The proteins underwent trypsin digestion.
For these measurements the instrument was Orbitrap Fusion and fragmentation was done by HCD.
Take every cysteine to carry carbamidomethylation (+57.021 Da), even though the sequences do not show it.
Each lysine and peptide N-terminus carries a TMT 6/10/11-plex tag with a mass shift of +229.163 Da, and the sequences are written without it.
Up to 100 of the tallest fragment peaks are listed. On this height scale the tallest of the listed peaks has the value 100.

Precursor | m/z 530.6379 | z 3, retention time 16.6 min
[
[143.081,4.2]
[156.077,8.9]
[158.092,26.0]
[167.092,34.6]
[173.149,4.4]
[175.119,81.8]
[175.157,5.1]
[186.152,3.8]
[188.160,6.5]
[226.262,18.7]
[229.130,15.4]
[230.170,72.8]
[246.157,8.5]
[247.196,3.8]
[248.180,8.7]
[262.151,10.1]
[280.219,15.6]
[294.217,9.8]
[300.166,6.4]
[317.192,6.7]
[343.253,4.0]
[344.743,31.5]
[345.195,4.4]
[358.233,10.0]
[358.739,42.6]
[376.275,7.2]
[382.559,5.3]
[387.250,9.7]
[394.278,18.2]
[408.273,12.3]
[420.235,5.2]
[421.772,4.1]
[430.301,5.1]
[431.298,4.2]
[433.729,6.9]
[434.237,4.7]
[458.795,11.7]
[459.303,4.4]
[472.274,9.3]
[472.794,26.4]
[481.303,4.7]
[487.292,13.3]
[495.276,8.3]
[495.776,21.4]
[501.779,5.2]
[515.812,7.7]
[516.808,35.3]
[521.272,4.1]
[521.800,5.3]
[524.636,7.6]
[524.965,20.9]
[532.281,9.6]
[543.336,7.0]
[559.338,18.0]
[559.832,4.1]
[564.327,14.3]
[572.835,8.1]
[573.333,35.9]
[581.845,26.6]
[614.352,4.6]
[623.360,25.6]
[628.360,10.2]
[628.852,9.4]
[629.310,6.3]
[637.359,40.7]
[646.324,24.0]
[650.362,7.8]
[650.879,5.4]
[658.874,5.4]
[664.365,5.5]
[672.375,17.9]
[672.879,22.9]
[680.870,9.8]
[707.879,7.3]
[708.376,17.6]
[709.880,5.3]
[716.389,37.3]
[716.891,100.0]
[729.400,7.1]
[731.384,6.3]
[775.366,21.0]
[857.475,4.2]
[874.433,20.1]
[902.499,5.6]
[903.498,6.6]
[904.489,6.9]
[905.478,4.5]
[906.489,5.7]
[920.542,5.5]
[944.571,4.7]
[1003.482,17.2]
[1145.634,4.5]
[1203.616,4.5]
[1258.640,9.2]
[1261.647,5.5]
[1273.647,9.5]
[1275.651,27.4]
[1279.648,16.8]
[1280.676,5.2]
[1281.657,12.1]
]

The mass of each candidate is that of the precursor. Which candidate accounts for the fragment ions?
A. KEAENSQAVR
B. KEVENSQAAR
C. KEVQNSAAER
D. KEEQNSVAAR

Answer: B
Per candidate, the matched b and y ions number 6 for A, 16 for B, 8 for C and 10 for D.

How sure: confident
Assigned peaks: 175.119 = y1, 230.170 = intact tag, 358.739 = b2²⁺, 637.359 = b7²⁺, 573.333 = b6²⁺, 472.794 = b4²⁺, 158.092 = y1-NH3, 646.324 = y6, 672.879 = b8²⁺, 775.366 = y7, 524.965 = prec-NH3³⁺, 874.433 = y8, 1003.482 = y9, 229.130 = y2-NH3, 564.327 = b6-H2O²⁺, 408.273 = b3²⁺, 628.360 = b7-H2O²⁺, 294.217 = b1²⁺, 532.281 = y5, 628.852 = b7-NH3²⁺, 246.157 = y2, 524.636 = prec-H2O³⁺, 317.192 = y3, 300.166 = y3-NH3, 664.365 = b8-NH3²⁺, 944.571 = b4